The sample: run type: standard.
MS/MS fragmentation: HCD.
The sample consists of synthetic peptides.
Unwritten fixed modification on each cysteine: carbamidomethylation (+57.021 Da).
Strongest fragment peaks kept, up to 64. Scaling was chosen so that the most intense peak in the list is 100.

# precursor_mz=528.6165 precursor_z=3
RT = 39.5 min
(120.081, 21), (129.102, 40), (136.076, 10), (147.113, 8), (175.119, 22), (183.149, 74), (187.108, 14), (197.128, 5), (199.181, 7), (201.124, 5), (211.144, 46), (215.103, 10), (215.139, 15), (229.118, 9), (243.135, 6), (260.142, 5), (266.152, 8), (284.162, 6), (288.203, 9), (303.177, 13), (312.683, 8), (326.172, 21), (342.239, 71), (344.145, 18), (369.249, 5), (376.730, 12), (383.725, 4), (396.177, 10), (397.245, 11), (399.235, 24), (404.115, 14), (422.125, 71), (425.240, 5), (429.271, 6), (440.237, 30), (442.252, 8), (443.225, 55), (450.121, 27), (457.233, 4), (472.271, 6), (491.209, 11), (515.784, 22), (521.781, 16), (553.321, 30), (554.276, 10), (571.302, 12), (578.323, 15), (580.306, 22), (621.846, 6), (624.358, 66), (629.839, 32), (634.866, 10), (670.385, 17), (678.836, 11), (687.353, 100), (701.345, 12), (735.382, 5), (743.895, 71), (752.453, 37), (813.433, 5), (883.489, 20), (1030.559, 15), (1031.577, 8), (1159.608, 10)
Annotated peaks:
y(1) +R: 175.119
y(2) +Q: 303.177
y(3) +H: 440.237
y(4) +L: 553.321
y(5) +A: 624.358
y(5)(2+): 312.683
y(6) +K: 752.453
y(6)(2+): 376.730
y(7) +M: 883.489
y(7)(2+): 442.252
y(8) +F: 1030.559
y(8)(2+): 515.784
y(9) +E: 1159.608
y(9)(2+): 580.306
y(10)(2+) +V: 629.839
y(11)(2+) +D: 687.353
y(12)(2+) +L: 743.895
b(2) +PL: 211.144
b(3) +D: 326.172
b(4) +V: 425.240
b(5) +E: 554.276
b(6) +F: 701.345
y(9)-H2O(2+): 571.302
y(11)-NH3(2+): 678.836
y(12)-NH3(2+): 735.382
a(2): 183.149
a(4): 397.245
DV-CO internal: 187.108
LD-CO internal: 201.124
DV internal: 215.103
LD internal: 229.118
MK internal: 260.142
DVE internal: 344.145
LDVE internal: 457.233
imm. F: 120.081
Candidate peptides:
- PLDVEFMKALHQR, probability 0.99
Mods: none
Chemical formula: C71H114N20O19S
Mass error: -0.8 ppm
Bonds covered: 12 of 12